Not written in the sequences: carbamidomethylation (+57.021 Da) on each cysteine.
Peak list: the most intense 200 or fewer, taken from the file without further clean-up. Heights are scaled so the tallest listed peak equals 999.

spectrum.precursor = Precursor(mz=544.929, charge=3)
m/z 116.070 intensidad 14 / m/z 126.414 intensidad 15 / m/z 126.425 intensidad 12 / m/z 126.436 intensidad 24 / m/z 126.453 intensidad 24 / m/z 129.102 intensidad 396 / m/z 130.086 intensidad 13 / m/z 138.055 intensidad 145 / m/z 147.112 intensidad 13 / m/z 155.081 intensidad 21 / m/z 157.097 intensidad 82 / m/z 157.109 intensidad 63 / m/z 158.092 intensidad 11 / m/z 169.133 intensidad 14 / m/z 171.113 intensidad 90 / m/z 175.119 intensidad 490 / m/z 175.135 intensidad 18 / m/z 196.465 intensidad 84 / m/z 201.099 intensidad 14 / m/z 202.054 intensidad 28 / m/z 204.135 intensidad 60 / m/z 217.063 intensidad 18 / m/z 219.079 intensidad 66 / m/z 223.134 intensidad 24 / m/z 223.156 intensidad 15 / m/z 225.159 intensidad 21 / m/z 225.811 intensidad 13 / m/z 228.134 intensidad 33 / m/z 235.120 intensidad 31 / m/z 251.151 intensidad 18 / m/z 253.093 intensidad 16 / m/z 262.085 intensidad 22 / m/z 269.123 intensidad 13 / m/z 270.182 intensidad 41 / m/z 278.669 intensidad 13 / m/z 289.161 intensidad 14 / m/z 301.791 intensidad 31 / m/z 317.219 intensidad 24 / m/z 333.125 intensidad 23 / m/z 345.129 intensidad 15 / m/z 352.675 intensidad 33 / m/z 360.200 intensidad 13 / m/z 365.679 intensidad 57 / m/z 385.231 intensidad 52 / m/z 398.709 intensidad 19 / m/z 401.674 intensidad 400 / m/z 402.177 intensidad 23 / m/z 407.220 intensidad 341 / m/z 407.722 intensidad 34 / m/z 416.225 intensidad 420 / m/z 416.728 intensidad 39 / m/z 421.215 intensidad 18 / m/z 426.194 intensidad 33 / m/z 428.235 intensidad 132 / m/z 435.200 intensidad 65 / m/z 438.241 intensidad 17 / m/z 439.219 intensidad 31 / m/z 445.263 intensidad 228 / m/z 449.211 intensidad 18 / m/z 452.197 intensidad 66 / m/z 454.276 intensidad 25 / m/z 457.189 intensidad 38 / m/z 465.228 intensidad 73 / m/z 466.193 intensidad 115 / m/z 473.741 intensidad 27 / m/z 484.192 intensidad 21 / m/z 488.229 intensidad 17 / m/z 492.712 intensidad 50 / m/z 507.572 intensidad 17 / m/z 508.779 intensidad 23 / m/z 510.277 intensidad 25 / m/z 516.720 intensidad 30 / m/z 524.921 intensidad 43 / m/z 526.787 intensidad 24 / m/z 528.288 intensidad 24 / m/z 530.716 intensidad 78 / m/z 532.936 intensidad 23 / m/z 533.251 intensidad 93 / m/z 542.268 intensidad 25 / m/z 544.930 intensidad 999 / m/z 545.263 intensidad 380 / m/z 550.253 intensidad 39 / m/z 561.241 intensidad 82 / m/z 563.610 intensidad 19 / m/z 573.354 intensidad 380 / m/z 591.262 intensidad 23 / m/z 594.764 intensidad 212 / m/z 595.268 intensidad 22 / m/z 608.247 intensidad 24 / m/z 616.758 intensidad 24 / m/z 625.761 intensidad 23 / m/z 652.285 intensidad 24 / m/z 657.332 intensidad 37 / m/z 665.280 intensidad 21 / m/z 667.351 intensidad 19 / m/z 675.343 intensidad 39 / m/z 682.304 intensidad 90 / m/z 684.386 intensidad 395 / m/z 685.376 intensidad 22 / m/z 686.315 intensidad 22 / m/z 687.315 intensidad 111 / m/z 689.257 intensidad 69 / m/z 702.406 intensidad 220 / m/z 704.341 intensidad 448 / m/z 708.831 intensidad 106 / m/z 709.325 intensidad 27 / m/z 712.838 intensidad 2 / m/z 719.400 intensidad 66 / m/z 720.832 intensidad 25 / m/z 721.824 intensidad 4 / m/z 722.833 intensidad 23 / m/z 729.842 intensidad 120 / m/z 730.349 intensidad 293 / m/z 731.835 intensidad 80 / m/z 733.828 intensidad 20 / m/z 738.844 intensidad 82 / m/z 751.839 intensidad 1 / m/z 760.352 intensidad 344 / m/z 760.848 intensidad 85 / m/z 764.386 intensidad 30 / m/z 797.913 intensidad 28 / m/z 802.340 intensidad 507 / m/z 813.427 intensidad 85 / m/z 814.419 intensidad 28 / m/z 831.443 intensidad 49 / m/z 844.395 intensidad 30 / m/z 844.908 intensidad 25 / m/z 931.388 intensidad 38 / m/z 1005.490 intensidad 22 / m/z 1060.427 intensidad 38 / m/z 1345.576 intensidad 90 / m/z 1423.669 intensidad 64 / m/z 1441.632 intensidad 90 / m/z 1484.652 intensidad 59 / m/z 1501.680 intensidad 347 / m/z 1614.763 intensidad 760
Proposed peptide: IGVLEHDEEKGGRR with a calcium ion in place of two protons (+37.947 Da); the site is not settled (90%)
Neutral mass: 1631.765 Da
Peak assignments: 129.102 [internal-GV-CO], 157.097 [internal-GV], 157.109 [y_1-H2O], 158.092 [y_1-NH3], 171.113 [b_2], 175.119 [y_1], 223.134 [y_4^2+], 253.093 [internal-HD], 270.182 [b_3], 278.669 [y_5-NH3^2+], 401.674 [b_7^2+], 402.177 [b_7^2+ isotope], 407.220 [y_7-H2O^2+], 407.722 [y_7-H2O^2+ isotope], 416.225 [y_7^2+], 416.728 [y_7^2+ isotope], 428.235 [y_4-NH3], 445.263 [y_4], 457.189 [b_8-H2O^2+], 465.228 [y_8-NH3^2+], 466.193 [b_8^2+], 473.741 [y_8^2+], 488.229 [y_12^3+], 530.716 [b_9^2+], 542.268 [y_9^2+], 544.930 [precursor^3+], 545.263 [precursor^3+ isotope], 550.253 [b_5], 573.354 [y_5], 594.764 [b_10^2+], 595.268 [b_10^2+ isotope], 616.758 [y_10-H2O^2+], 625.761 [y_10^2+], 682.304 [y_11^2+], 684.386 [y_6-H2O], 685.376 [y_6-NH3], 687.315 [b_6], 702.406 [y_6], 720.832 [b_13-H2O^2+], 722.833 [y_12-H2O^2+], 729.842 [b_13^2+], 731.835 [y_12^2+], 751.839 [y_13-NH3^2+], 760.352 [y_13^2+], 760.848 [y_13^2+ isotope], 802.340 [b_7], 813.427 [y_7-H2O], 814.419 [y_7-NH3], 831.443 [y_7], 931.388 [b_8], 1060.427 [b_9], 1345.576 [y_11-H2O], 1441.632 [b_13-NH3], 1501.680 [y_13-H2O]

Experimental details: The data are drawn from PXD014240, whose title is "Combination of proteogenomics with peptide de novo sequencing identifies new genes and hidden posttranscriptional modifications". Material from Sordaria macrospora was analysed. Conditions of this sample: strain: R19027 (wild type); genotype: wild type; genome: PRJNA391581; material: mycelium; time: 7 days; medium: BMM liquid medium; method: trypsin digestion, pH 8. Digestion protease: trypsin.